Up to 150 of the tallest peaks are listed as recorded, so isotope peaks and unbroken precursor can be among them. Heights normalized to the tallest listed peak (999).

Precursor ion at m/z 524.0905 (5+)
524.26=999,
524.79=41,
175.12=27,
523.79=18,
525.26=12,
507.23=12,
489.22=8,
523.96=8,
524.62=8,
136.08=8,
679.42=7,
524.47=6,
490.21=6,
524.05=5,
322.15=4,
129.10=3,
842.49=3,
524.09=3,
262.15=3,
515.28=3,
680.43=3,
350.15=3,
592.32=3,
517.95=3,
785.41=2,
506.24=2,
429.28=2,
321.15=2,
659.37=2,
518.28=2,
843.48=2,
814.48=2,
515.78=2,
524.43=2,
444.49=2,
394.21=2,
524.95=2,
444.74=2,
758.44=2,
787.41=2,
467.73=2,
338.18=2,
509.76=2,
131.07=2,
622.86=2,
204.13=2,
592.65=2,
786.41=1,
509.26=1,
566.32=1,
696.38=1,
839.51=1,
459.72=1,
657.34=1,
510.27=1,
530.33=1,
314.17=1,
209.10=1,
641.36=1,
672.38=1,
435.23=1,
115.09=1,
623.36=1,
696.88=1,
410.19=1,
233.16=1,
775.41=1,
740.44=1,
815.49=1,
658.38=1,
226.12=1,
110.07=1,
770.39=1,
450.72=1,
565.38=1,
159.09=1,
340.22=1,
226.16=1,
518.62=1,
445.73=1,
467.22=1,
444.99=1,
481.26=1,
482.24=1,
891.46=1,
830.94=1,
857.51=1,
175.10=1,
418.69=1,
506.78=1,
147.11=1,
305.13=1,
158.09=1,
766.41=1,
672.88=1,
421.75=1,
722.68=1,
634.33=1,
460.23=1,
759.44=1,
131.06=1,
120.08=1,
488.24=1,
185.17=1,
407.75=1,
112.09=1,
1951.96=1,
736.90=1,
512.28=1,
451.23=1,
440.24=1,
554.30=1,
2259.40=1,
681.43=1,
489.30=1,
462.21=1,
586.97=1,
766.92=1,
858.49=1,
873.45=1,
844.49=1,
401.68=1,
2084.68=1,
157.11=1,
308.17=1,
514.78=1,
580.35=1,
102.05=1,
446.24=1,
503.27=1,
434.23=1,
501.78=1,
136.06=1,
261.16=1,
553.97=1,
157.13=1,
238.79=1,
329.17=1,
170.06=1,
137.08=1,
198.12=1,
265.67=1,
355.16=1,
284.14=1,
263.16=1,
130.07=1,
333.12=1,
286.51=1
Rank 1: VLRPVNYPQGTPGHGSVVVETPKGK
Assignment confidence: 99%
Formula: C117H190N34O34
Calculated monoisotopic mass: 2615.4184 Da
Mass error: -0.9 ppm
Share of listed intensity explained: 5%
Backbone bonds with an ion: 14 of 24
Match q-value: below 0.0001
Protein match: Metallophosphoesterase (Amuc_0072, B2ULC8)
Residues: 86-110
Taxon: Akkermansia muciniphila
Measured neutral mass: 2615.416 Da
Residues the ladder does not order: V1-V5, P8-Q9, G10-T11, P12-G15, P22-K23
Assignments: 102.05 [imm E], 110.07 [imm H], 112.09 [imm R-NH3], 129.10 [y1-H2O], 136.08 [imm Y], 137.08 [imm Y iso1], 147.11 [y1], 185.17 [a2], 204.13 [y2], 265.67 [y5^2], 286.51 [y8^3], 340.22 [b6^2], 421.75 [b7^2], 429.28 [y4], 524.09 [prec^5], 530.33 [y5], 554.30 [b10-NH3^2], 565.38 [b5], 592.32 [y18^3], 592.65 [y18^3 iso1], 641.36 [y6-H2O], 659.37 [y6], 679.42 [b6], 680.43 [b6 iso1], 681.43 [b6 iso2], 696.38 [y14^2], 696.88 [y14^2 iso1], 740.44 [y7-H2O], 758.44 [y7], 759.44 [y7 iso1], 766.41 [y16-H2O^2], 775.41 [y16^2], 787.41 [b15^2], 830.94 [b16^2], 839.51 [y8-H2O], 842.49 [b7], 857.51 [y8]

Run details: Source organism: Akkermansia muciniphila ATCC BAA-835. Sample conditions: strain: MucT (ATCC BAA-835); material: cells; medium: basal medium; treatment: vehicle control; time: 12 h. Digestion was done with trypsin. Peptides were fragmented with HCD and the spectra were recorded on Orbitrap Exploris 480.